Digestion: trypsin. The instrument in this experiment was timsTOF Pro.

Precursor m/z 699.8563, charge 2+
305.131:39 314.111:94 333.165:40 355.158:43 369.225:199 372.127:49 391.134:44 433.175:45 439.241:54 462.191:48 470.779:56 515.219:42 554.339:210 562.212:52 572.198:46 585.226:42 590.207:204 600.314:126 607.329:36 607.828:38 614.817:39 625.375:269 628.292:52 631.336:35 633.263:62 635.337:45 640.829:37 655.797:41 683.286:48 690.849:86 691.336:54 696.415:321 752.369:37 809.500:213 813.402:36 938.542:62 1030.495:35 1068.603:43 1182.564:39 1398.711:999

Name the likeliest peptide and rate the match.
1. EAMEEIAAGKPPR (near certain, 99%)

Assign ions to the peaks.
314.111 -> b3-H2O+, 369.225 -> y3+, 554.339 -> y5+, 572.198 -> b5-H2O+, 590.207 -> b5+, 625.375 -> y6+, 635.337 -> y12++, 690.849 -> parent-H2O++, 691.336 -> parent-NH3++, 696.415 -> y7+, 809.500 -> y8+, 938.542 -> y9+, 1030.495 -> b10+, 1398.711 -> parent+

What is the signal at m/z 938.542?
mz=938.542; ion=y9+; description=the last 9 residues (EIAAGKPPR), charge 1+

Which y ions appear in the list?
y3, y5, y6, y7, y8, y9 and y12.